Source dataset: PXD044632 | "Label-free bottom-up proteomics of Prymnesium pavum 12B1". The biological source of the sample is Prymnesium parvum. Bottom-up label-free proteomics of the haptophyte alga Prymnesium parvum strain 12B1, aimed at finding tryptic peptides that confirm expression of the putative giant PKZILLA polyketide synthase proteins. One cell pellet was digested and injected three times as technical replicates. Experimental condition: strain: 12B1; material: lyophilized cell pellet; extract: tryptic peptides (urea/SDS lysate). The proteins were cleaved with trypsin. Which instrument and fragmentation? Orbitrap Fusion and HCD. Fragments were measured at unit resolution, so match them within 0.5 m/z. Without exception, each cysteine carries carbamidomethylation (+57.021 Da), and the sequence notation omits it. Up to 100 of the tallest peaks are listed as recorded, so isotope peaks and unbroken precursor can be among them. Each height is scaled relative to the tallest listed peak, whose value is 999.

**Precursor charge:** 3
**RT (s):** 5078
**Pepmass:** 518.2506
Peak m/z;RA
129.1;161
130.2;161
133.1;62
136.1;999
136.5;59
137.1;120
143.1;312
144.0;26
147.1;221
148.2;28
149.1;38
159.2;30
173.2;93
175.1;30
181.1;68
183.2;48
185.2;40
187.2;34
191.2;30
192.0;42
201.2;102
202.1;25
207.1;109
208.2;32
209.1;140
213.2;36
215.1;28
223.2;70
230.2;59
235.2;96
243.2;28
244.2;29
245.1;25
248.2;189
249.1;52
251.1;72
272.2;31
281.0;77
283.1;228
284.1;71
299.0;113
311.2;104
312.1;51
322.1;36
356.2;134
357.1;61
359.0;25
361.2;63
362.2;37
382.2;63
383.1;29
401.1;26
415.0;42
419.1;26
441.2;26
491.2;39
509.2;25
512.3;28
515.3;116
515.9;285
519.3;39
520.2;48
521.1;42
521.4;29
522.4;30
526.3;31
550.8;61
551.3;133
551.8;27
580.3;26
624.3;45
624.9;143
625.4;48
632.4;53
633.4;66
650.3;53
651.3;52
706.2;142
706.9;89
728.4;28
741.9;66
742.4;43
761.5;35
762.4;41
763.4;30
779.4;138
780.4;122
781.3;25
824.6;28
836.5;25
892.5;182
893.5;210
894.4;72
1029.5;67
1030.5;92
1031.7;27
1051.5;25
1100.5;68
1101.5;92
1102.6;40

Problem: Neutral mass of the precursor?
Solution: Result 1551.730 Da; calc: (m/z − 1.00728) × 3.

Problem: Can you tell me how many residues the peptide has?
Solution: 13 amino acid residues.

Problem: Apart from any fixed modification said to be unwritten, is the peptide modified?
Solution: No, none to report.

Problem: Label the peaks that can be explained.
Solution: 129.1 is y1-H2O, 130.2 is y1-NH3, 136.1 is immonium Y, 143.1 is b2, 147.1 is y1, 230.2 is y2-H2O, 248.2 is y2, 361.2 is y3, 515.3 is y8²⁺, 550.8 is y9²⁺, 624.3 is y10²⁺, 650.3 is y5, 706.2 is y11²⁺, 779.4 is y6, 892.5 is y7, 1029.5 is y8, 1100.5 is y9

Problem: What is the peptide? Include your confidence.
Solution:
1. AAYFAHLEECLTK - very high